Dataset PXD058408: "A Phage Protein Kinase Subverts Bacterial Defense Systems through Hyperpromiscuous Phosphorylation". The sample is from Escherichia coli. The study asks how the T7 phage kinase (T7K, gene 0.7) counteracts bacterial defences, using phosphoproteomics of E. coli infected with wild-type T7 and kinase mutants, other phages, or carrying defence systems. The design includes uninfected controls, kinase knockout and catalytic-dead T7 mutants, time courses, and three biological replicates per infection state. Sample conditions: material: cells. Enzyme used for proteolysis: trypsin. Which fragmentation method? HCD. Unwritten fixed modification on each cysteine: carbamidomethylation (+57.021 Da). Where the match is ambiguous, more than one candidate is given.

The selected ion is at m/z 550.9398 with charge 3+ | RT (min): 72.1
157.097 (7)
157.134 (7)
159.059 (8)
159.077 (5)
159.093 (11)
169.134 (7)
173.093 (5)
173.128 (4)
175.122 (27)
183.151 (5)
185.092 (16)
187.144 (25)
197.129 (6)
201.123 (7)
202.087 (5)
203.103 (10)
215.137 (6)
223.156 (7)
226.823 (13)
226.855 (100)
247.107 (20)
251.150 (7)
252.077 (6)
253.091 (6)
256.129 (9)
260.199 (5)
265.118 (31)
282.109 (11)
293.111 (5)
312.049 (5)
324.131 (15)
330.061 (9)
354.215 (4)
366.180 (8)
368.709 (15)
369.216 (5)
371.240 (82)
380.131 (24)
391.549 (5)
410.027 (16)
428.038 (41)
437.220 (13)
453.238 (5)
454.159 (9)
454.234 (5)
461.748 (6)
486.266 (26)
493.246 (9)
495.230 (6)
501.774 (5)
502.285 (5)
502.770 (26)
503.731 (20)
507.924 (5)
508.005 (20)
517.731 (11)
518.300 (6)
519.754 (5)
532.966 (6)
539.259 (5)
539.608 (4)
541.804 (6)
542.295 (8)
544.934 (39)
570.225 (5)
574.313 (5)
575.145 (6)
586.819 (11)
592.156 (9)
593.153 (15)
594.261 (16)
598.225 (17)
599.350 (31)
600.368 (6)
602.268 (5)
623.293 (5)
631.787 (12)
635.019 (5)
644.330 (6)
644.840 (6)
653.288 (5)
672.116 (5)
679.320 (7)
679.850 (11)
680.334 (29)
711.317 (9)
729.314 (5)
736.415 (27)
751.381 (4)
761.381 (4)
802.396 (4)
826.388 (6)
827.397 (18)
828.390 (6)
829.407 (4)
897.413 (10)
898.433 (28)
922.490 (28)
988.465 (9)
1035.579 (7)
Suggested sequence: EYADHIWHIDPVR
Probability correct: 99%
Other contenders: none close
Formula: C76H107N21O21; Calculated mass: 1649.7950 Da; Mass error: +1.5 ppm; Share of listed intensity explained: 36%; From protein: Glycogen phosphorylase (glgP, P0AC86); Location: 802-814; Protein's organism: Escherichia coli; Order taken from the database: P11-V12
Annotated peaks: {"W immonium": 159.093, "y1": 175.122, "a2": 265.118, "b2": 293.111, "internal-ADH": 324.131, "y3-NH3": 354.215, "y6++": 368.709, "y3": 371.240, "y7-NH3++": 453.238, "y7++": 461.748, "y4": 486.266, "y12+++": 507.924, "b8-H2O++": 517.731, "p-H2O+++": 544.934, "y9++": 586.819, "b5-H2O": 598.225, "y5": 599.350, "b10-H2O++": 631.787, "y10++": 644.330, "y11++": 679.850, "b6-H2O": 711.317, "b6": 729.314, "y6": 736.415, "y12++": 761.381, "y7": 922.490, "y8": 1035.579}